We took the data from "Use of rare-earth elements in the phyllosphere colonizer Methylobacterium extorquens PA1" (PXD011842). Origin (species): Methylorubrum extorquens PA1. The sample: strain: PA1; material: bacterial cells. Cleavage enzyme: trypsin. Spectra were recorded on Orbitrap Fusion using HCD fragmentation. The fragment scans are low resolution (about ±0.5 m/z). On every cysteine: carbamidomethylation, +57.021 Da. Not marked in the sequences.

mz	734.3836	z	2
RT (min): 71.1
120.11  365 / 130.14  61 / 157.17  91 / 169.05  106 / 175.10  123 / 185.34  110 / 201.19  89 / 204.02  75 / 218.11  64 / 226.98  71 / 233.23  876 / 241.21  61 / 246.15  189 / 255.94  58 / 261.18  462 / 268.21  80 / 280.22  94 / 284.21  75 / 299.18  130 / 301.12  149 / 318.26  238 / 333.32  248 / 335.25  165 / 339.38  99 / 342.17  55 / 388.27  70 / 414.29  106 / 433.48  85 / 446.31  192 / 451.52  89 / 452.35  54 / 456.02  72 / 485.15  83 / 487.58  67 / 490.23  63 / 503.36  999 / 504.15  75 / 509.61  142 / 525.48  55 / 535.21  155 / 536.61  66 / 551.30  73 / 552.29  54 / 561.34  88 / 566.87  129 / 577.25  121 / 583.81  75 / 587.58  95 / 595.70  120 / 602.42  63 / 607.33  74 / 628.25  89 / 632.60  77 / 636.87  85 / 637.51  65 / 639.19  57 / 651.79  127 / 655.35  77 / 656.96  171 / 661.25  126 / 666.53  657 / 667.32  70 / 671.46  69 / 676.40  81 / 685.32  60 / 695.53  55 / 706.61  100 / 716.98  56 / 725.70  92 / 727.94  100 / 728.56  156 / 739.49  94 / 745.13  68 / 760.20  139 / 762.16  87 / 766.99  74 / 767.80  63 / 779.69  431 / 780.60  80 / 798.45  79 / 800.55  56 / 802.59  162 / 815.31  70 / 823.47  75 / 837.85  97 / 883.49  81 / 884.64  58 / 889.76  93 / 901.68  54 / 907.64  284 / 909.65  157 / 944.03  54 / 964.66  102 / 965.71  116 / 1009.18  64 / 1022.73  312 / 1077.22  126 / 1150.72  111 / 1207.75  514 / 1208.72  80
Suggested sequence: FLGQDQLYGLSAR
Confidence: 99%
Chemical formula: C66H102N18O20
Calculated monoisotopic mass: 1466.7518 Da
Share of listed intensity explained: 48%
Bonds covered: 11 of 12
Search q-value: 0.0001
Residues the ladder does not order: G9-L10
Peak assignments:
157.17,y1-H2O
175.10,y1
233.23,a2
246.15,y2
261.18,b2
318.26,b3
333.32,y3
446.31,y4 or b4
503.36,y5
561.34,b5
661.25,y12^2
666.53,y6
671.46,b6-H2O
725.70,parent-H2O^2
779.69,y7
780.60,y7 iso1
802.59,b7
907.64,y8
965.71,b8
1022.73,y9
1150.72,y10
1207.75,y11
1208.72,y11 iso1